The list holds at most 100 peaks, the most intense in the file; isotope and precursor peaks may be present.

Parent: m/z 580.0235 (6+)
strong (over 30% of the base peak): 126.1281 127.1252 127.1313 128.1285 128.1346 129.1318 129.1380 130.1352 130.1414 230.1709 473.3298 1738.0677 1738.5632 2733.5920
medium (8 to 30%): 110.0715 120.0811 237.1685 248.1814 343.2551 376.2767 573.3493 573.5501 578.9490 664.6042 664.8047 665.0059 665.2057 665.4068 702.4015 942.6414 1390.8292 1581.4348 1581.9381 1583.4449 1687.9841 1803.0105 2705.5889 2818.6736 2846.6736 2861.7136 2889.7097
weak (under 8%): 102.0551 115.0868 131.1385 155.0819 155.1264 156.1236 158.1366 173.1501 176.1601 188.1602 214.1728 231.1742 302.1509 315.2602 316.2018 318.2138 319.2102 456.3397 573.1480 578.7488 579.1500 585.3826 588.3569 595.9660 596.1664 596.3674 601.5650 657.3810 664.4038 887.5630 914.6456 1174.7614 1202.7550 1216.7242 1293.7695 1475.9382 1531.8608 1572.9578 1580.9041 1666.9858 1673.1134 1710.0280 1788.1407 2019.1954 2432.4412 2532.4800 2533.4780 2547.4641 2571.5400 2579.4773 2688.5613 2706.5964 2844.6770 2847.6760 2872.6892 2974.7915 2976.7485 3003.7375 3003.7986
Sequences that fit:
1. (+229.16)-LLEK(+229.16)PYVRDDDK(+229.16)AK(+229.16)PGFLPK(+229.16): 0.99
Mods: a TMT 6/10/11-plex tag on the N-terminus, a TMT 6/10/11-plex tag on K4, a TMT 6/10/11-plex tag on K12, a TMT 6/10/11-plex tag on K14 and a TMT 6/10/11-plex tag on K20 | Precursor error: -0.4 ppm | Bond coverage: 12 of 19 | Protein match: Protein PRRC2C (PRRC2C, Q9Y520) | Observed mass: 3474.097 Da
Annotation: 376.2767 -> y1; 473.3298 -> y2; 237.1685 -> y2^2+; 887.5630 -> y6; 1673.1134 -> y9; 1788.1407 -> y10; 343.2551 -> b1; 456.3397 -> b2; 585.3826 -> b3; 942.6414 -> b4; 1202.7550 -> b6; 1572.9578 -> b9; 1687.9841 -> b10; 1803.0105 -> b11; 2889.7097 -> b17; 2571.5400 -> b14-NH3; 2872.6892 -> b17-NH3; 315.2602 -> a1; 914.6456 -> a4; 1174.7614 -> a6; 2861.7136 -> a17; 1738.0677 -> p^2+; 302.1509 -> internal PGF; 102.0551 -> imm. E; 120.0811 -> imm. F; 230.1709 -> intact tag; 126.1281 -> tag reporter; 127.1252 -> tag reporter; 127.1313 -> tag reporter; 128.1285 -> tag reporter; 128.1346 -> tag reporter; 129.1318 -> tag reporter; 129.1380 -> tag reporter; 130.1352 -> tag reporter; 130.1414 -> tag reporter; 131.1385 -> tag reporter; 231.1742 -> intact tag isotope; 1738.5632 -> p^2+ isotope

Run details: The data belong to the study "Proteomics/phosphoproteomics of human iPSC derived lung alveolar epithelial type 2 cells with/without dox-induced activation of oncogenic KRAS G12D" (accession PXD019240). Species sampled: Homo sapiens. The sample: strain: iPSC line with NKX2-1 GFP and SFTPC tdTomato reporters; material: iPSC-derived alveolar epithelial type 2 cells; genotype: doxycycline-inducible KRAS G12D in AAVS1; extract: whole proteome; tmt mix: doxycycline vs vehicle. The protease here was trypsin. Mass spectrometer: Q Exactive HF-X. Charge deconvolution was applied to those fragments whose charge was readable.